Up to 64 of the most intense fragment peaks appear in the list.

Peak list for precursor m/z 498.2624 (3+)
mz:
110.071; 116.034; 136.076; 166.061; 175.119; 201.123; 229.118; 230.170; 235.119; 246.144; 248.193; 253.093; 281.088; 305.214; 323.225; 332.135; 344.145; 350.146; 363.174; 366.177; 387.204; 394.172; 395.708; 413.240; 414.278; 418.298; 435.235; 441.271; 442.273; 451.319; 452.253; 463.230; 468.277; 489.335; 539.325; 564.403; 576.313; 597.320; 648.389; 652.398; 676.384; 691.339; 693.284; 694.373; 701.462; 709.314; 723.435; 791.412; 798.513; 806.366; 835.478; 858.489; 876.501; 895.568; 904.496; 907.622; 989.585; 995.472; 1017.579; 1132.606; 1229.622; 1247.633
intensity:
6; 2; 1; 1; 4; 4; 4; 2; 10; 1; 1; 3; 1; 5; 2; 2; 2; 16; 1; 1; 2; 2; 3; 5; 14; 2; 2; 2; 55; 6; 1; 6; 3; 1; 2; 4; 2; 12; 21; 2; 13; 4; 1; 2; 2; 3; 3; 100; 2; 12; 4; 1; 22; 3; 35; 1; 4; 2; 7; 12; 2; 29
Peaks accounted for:
mz,ion
110.071,Imm-H
116.034,y1-NH3
229.118,y2-NH3
235.119,internal PH
246.144,y2
253.093,internal HD
305.214,cleaved tag
344.145,y3-NH3
350.146,internal PHD
366.177,internal HDI
387.204,b4-H2O^2
414.278,a1
442.273,b1
463.230,internal PHDI
539.325,b2
576.313,internal PHDII
648.389,a3
676.384,b3
691.339,internal PHDIID
791.412,b4
876.501,a5
904.496,b5
989.585,a6
1017.579,b6
1132.606,b7
1229.622,b8-H2O
1247.633,b8
Best hit: [TMTpro]-HPHDIIDDIN 99%
Calculated mass: 1491.7642 Da
Matched intensity: 79%
Cleavages seen: 8 of 9
Protein: Large ribosomal subunit protein uL11 (Rpl12, P35979)
Organism: Mus musculus
Measured neutral mass: 1491.765 Da
Residues whose order the peaks leave open: I9-N10

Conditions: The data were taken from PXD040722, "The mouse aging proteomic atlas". organism=Mus musculus. Sample conditions: strain: C57BL/6J; genotype: wild type; mixed in run: ages 6, 15, 24 and 30 months. Protease for the digest: trypsin. Recorded on Orbitrap Fusion Lumos.